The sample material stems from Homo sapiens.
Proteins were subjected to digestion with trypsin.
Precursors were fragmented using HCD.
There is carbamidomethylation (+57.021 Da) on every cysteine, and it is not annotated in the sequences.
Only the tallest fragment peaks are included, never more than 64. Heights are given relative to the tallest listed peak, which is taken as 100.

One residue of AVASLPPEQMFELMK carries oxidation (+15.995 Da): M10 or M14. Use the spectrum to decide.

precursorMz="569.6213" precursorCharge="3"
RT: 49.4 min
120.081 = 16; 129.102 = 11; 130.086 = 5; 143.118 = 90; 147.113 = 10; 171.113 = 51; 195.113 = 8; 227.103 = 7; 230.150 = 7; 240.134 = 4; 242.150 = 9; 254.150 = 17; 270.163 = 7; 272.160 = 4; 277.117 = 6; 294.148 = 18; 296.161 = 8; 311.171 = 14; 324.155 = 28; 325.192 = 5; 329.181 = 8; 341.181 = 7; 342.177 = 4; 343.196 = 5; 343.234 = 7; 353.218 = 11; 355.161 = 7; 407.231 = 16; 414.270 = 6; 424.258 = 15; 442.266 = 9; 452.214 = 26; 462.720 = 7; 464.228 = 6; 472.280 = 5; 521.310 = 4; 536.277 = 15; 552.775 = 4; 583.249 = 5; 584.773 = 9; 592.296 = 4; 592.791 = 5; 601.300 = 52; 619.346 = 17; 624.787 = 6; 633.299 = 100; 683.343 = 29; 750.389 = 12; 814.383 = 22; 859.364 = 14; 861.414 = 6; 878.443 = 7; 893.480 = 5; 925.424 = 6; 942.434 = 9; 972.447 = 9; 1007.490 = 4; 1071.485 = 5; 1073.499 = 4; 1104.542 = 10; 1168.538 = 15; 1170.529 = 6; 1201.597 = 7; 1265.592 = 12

On the basis of y2 at 294.148, y3 at 407.231 and y5 at 683.343, the site that fits is M14, not M10. Answer: M14 (AVASLPPEQMFELM(+15.99)K).

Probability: 99%
Explained peaks: {"147.113": "y1", "294.148": "y2", "407.231": "y3", "536.277": "y4", "683.343": "y5", "342.177": "y5^2", "814.383": "y6", "942.434": "y7", "1071.485": "y8", "1168.538": "y9", "584.773": "y9^2", "1265.592": "y10", "633.299": "y10^2", "171.113": "b2", "242.150": "b3", "329.181": "b4", "442.266": "b5", "893.480": "b9", "129.102": "y1-18", "130.086": "y1-17", "230.150": "y2-64", "343.234": "y3-64", "472.280": "y4-64", "619.346": "y5-64", "750.389": "y6-64", "878.443": "y7-64", "925.424": "y7-17", "462.720": "y7-18^2", "1104.542": "y9-64", "552.775": "y9-64^2", "1201.597": "y10-64", "601.300": "y10-64^2", "624.787": "y10-17^2", "311.171": "b4-18", "424.258": "b5-18", "521.310": "b6-18", "1007.490": "b10-17", "143.118": "a2", "414.270": "a5", "195.113": "PP internal", "227.103": "PE internal", "254.150": "ASL-18 internal", "272.160": "ASL internal", "277.117": "FE internal", "324.155": "PPE internal", "355.161": "PEQ internal", "452.214": "PPEQ internal", "120.081": "immonium F"}